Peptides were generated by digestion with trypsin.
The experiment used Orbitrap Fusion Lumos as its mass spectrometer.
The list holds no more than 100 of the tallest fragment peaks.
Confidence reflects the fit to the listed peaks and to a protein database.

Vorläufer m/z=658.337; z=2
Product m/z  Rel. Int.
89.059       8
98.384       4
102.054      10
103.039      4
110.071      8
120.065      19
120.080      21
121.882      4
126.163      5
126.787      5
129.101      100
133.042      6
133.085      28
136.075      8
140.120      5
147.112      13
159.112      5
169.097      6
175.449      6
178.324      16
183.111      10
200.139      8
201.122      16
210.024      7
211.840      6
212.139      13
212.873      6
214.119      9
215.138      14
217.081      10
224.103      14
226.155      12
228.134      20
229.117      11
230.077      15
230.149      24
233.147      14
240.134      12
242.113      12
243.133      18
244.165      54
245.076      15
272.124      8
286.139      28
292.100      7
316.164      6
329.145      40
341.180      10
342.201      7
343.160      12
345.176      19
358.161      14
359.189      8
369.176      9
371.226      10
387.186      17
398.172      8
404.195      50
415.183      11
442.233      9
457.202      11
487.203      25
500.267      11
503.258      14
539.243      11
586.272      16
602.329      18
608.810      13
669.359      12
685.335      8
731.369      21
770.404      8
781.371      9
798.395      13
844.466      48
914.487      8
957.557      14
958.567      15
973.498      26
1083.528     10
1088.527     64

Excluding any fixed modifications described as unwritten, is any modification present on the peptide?
No, none to report.

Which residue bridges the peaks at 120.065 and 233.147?
Observed 113.082, residue mass 113.084, matched to leucine or isoleucine (L/I).

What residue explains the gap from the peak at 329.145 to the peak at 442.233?
Taking the difference yields 113.088, in agreement with leucine or isoleucine (L/I), residue mass 113.084.

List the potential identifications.
VNDINLEIGDLT, probability 99%

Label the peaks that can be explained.
b3	329.145
y1	120.065
y4-18	387.186
y2-18	215.138
y2	233.147
b7	798.395
b6	669.359
y5-18	500.267
b5-17	539.243
b10	1083.528
y1-18	102.054
b4	442.233
b7-17	781.371
b2	214.119
a7	770.404

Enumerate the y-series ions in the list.
y1 and y2.